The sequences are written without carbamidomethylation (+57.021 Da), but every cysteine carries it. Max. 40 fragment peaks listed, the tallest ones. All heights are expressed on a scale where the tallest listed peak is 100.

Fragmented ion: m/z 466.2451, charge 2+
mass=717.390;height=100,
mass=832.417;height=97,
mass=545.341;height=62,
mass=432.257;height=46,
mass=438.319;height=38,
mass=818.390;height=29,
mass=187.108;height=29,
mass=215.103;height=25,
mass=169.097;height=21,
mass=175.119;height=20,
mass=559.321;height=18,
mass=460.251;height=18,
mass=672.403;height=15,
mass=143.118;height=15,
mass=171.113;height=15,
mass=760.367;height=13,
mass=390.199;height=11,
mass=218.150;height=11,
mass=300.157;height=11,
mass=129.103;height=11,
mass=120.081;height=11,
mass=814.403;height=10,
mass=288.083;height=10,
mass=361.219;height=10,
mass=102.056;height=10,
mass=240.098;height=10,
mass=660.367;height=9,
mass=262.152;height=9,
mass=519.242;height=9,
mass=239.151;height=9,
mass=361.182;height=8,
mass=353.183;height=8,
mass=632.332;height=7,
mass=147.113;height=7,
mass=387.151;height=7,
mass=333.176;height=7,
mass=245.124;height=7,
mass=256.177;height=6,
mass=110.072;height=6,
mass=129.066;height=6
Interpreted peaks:
175.119: y1
262.152: y2
361.219: y3
432.257: y4
545.341: y5
660.367: y6
717.390: y7
832.417: y8
215.103: b2
387.151: b4
245.124: y2-17
814.403: y8-18
187.108: a2
143.118: int(AV-28)
171.113: int(AV)
288.083: int(DGD)
300.157: int(DLA)
Interpretation: VDGDLAVSR (99%)
PTMs: none
Intensity explained: 63%
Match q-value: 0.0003
Protein: Protein phosphatase 2C, putative (Tb06.28P18.780, Q585N1)
Location: 168-176
Species: Trypanosoma brucei
Precursor neutral mass: 930.476 Da
Order taken from the database: none

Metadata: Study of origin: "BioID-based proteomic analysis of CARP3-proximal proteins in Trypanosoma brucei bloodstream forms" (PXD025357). Sample source (organism): Trypanosoma brucei. The sample: material: cells; time: bloodstream form. The proteins were cleaved with trypsin. Measured on Q Exactive. Multiply charged fragments may be listed at their singly charged m/z, since the data were charge-deconvoluted.